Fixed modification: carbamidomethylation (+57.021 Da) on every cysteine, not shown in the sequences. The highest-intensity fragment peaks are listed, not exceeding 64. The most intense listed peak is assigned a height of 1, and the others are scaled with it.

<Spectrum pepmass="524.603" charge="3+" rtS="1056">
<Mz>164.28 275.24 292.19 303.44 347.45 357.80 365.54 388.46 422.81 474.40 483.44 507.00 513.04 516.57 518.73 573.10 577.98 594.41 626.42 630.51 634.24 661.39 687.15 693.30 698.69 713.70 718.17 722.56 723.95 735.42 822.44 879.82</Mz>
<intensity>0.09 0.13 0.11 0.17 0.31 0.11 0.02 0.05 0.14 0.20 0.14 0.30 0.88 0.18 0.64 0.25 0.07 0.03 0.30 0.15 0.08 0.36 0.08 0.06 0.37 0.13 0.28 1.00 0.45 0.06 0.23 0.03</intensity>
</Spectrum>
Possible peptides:
#1 KAIDAGHGSQPTAYR, 99%
Chemical formula: C67H106N22O22; Measured neutral mass: 1570.787 Da
Fragment matches:
y6: 735.42
y7 +S: 822.44
y11^2+: 573.10
y12^2+ +D: 630.51
y13^2+ +I: 687.15
y14^2+ +A: 722.56
b7: 693.30
b7^2+: 347.45
b10^2+ +GSQ: 483.44
b10-H2O^2+: 474.40
precursor-H2O^3+: 518.73

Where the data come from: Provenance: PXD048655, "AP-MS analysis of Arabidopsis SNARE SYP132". Organism of origin: Arabidopsis thaliana. Sample details: material: plasma membrane fraction, GFP-trap co-immunoprecipitate. Digest: trypsin. Mass spectrometer: LTQ Orbitrap Elite. Fragmentation method: CID. The fragment scans are low resolution (about ±0.5 m/z).